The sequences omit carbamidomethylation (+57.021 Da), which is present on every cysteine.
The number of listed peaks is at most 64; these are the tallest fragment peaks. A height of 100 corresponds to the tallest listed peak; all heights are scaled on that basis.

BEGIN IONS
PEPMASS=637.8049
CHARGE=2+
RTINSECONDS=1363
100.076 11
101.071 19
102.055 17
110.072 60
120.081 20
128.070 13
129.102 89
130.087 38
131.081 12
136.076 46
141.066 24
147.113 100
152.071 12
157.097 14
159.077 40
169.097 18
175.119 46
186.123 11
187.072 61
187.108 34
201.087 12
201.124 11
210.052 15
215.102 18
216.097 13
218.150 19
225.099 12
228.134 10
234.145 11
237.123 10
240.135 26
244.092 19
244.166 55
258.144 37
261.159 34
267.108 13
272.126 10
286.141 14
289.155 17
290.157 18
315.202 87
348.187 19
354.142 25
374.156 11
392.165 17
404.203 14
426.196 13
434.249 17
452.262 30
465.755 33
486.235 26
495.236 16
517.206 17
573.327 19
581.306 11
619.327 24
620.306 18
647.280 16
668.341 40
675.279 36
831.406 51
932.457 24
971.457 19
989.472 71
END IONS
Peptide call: ADVGTYSEHPAK - 0.99
Molecular formula: C55H83N15O20 | Error: +1.1 ppm | Share of listed intensity explained: 63% | Bond coverage: 10 of 11 | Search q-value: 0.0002 | Protein match: Periplasmic protein (CELE_E04F6.9, Q19064) | Protein's organism: Caenorhabditis elegans | Observed mass: 1273.595 Da | Order not shown by the fragments: A1-D2
Ions assigned:
  102.055 imm(E)
  110.072 imm(H)
  129.102 y(1)-H2O
  130.087 y(1)-NH3
  136.076 imm(Y)
  147.113 y(1)
  157.097 internal VG
  159.077 a(2)
  169.097 internal PA
  187.072 b(2)
  187.108 internal DV-CO
  201.124 y(2)-NH3
  215.102 internal DV
  218.150 y(2)
  258.144 a(3)
  267.108 internal EH
  272.126 internal DVG
  286.141 b(3)
  315.202 y(3)
  354.142 internal SEH
  426.196 b(5)-H2O
  434.249 y(4)-H2O
  452.262 y(4)
  486.235 y(9)-H2O++
  495.236 y(9)++
  517.206 internal YSEH
  581.306 y(5)
  668.341 y(6)
  831.406 y(7)
  932.457 y(8)
  971.457 y(9)-H2O
  989.472 y(9)

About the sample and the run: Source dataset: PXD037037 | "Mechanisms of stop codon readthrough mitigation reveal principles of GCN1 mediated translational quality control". Species in the dataset: Caenorhabditis elegans and Homo sapiens. For digestion, trypsin was used. Spectra from Q Exactive HF, fragmentation method HCD.